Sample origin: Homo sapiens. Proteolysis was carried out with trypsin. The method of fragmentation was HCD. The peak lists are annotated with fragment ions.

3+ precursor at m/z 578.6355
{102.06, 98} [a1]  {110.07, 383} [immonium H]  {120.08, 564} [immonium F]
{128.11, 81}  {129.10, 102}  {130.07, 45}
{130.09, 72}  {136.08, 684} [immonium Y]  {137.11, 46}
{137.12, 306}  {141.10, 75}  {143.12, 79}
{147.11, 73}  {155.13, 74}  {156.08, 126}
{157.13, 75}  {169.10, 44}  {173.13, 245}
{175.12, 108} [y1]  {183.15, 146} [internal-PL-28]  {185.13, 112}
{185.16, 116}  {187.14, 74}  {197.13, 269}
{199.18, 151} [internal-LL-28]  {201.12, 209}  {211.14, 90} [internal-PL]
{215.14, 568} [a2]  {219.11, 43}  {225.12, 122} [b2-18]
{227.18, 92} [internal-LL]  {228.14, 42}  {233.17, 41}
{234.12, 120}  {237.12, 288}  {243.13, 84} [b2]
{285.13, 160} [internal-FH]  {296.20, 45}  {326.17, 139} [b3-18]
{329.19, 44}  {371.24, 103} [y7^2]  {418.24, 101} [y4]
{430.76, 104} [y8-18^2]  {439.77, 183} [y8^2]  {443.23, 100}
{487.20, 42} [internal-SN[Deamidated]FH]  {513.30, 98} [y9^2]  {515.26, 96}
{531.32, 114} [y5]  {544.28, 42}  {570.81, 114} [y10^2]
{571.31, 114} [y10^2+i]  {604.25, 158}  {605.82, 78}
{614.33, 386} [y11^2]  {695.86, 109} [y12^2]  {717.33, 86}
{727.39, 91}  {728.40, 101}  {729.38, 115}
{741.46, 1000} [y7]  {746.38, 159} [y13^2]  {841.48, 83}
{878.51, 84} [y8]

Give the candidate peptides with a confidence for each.
ELTYSN[Deamidated]FHPLLVSGR - 99%

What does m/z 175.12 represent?
What appears at m/z 175.12 is y1, namely the last residue (R), charge 1+.

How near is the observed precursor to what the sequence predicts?
Taking 578.6334 as the calculated m/z, the error equals +3.6 ppm.

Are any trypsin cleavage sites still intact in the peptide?
Zero missed sites.